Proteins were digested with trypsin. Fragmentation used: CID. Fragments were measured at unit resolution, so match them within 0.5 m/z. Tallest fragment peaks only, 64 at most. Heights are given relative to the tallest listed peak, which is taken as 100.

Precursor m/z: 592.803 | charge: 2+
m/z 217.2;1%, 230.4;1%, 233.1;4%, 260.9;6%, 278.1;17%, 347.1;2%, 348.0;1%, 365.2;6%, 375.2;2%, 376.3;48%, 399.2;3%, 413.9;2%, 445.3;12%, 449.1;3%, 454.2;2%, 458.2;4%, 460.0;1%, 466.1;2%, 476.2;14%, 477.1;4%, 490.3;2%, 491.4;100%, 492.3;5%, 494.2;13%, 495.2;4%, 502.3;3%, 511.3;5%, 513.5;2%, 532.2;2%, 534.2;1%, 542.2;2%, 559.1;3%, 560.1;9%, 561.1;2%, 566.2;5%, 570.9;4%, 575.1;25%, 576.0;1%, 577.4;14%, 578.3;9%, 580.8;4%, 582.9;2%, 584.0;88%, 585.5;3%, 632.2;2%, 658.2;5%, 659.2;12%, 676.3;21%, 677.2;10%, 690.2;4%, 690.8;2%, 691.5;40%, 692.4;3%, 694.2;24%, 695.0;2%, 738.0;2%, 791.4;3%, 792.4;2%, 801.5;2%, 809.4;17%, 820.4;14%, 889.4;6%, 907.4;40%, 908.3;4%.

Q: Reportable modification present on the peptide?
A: Yes; a TMT 6/10/11-plex tag on K8.

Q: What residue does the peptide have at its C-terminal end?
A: Lysine (K).

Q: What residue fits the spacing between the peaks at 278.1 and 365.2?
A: The step is 87.1; serine (S) has residue mass 87.0 and matches it.

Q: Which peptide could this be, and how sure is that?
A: YNSETVDK(+229.16)
How sure: secure, 99%
Also possible: nothing close

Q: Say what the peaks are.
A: y1 376.3, y2 491.4, y4 691.5, y5 820.4, y6 907.4, y7 2+ 511.3, b2 278.1, b3 365.2, b4 494.2, b6 694.2, b7 809.4, y6-H2O 2+ 445.3, b4-H2O 476.2, b5-H2O 577.4, b6-H2O 676.3, b7-H2O 791.4, precursor-H2O 2+ 584.0, b4-H2O iso1 477.1, y2 iso1 492.3, b4 iso1 495.2, b6-H2O iso1 677.2, y4 iso1 692.4, y6 iso1 908.3

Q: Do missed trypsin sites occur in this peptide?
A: No missed sites.